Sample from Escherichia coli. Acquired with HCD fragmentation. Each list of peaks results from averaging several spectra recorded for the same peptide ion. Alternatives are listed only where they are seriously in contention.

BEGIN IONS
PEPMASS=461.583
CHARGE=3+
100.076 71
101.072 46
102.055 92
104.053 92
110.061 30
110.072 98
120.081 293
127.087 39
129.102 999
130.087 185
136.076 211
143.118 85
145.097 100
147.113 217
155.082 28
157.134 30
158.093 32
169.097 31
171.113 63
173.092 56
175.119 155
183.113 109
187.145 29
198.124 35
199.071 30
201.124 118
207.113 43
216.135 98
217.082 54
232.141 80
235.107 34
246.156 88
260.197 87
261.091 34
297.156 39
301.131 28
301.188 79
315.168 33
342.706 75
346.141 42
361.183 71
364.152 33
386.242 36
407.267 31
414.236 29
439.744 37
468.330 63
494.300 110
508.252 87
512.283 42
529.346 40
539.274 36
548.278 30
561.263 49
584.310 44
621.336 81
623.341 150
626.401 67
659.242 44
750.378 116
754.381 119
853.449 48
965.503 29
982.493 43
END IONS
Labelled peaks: 129.102 is y1-18 | 120.081 is immonium F | 147.113 is y1 | 130.087 is y1-17 | 623.341 is y5 | 754.381 is y6 | 494.300 is y4 | 216.135 is b2 | 102.055 is immonium E | 104.053 is immonium M | 260.197 is y2 | 853.449 is y7 | 584.310 is y10(2+) | 982.493 is y8 | 512.283 is b5-18 | 346.141 is int. ESF-18 | 297.156 is int. GKE-18 | 198.124 is b2-18 | 315.168 is int. GKE | 364.152 is int. ESF | 407.267 is y3 | 414.236 is int. GKEV
Proposed peptide: SKGKEVMESFIK, 99%
Explained intensity: 52%
Bonds covered: 9 of 11
Taxon: Escherichia coli
Order not fixed by the main ion series: S1-K2, G3-K4